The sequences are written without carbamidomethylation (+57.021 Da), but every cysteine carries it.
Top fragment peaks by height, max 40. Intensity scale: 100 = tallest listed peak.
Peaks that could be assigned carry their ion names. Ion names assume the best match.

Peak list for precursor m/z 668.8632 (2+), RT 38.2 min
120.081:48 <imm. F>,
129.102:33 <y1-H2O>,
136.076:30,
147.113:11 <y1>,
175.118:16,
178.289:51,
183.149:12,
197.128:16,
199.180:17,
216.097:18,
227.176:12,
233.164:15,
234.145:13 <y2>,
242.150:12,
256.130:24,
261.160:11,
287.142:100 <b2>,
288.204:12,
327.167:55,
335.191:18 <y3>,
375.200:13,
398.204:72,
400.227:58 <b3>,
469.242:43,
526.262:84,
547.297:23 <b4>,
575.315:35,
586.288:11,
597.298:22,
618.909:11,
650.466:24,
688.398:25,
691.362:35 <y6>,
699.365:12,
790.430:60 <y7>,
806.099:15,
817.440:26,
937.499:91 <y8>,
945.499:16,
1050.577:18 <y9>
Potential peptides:
#1 [Acetyl]-MLLFVEQVTSK [0.99]
Modifications: acetylation on the N-terminus | Chemical formula: C61H101N13O18S | Calculated mass: 1335.7108 Da | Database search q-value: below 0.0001 | Source protein: La ribonucleoprotein 4 (Larp4, A0A2R8W6Y5) | Location: 1-11 | Residues the ladder does not order: M1-L2, E6-V8

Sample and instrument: Sample source (organism): Mus musculus. Sample conditions: material: chromatoid body from testis; genotype: control (Smg6 floxed, Ngn3-Cre negative); extract: DDX4 immunoprecipitation (chromatoid body isolation). Digestion of the proteins employed trypsin. Fragmentation: HCD; instrument: LTQ Orbitrap Elite.